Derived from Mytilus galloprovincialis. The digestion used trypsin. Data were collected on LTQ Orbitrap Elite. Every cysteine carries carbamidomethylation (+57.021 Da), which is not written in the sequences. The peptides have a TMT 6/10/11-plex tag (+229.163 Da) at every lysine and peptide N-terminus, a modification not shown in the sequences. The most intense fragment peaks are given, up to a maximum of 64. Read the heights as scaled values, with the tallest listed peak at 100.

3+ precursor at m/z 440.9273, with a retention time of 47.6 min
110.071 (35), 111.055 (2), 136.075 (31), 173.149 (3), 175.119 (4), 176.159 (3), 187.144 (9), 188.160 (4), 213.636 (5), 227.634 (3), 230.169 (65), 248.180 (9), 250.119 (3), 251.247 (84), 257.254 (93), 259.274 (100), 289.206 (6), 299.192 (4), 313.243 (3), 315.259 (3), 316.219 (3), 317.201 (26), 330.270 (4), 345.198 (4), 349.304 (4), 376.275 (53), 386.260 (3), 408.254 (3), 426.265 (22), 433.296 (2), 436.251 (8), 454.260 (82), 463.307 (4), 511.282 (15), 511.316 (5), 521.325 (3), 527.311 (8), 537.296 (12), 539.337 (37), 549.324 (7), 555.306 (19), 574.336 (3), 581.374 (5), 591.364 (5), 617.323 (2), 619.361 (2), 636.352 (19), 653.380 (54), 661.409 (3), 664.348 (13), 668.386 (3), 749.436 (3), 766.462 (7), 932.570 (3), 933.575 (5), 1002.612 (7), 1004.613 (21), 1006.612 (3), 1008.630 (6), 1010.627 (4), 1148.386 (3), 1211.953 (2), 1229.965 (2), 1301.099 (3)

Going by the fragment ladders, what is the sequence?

Converting the precursor at m/z 440.9273 (3+) to neutral mass gives 1319.760 Da.

y ions read from the C-terminal end; the starting point is water plus a proton (19.018):
y1 376.275: +357.257 = K(+229.16)
y2 539.337: +163.062 = Y
y3 653.380: +114.043 = N
y4 766.462: +113.082 = L/I
MH+ exceeds the last y ion by 554.31, corresponding to residues left unassigned

b ladder as read from the N-terminus, with a proton (1.007) as the base:
b1 317.201: +316.194 = S with the terminal +229.16
b2 454.260: +137.059 = H
b3 555.306: +101.046 = T
b4 668.386: +113.080 = L/I
The gap from the last b ion to the whole peptide (MH+, less water) is 634.37, which corresponds to residues left unassigned

The match is SHTLNYK (calculated mass 1319.760 Da). The ladders do not distinguish L from I.

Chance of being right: 0.99
Labelled peaks: [(376.275, "y1"), (539.337, "y2"), (653.380, "y3"), (766.462, "y4"), (317.201, "b1"), (454.260, "b2"), (227.634, "b2++"), (555.306, "b3"), (668.386, "b4"), (521.325, "y2-H2O"), (636.352, "y3-NH3"), (749.436, "y4-NH3"), (436.251, "b2-H2O"), (537.296, "b3-H2O"), (289.206, "a1"), (426.265, "a2"), (527.311, "a3"), (110.071, "H immonium"), (136.075, "Y immonium"), (230.169, "cleaved tag")]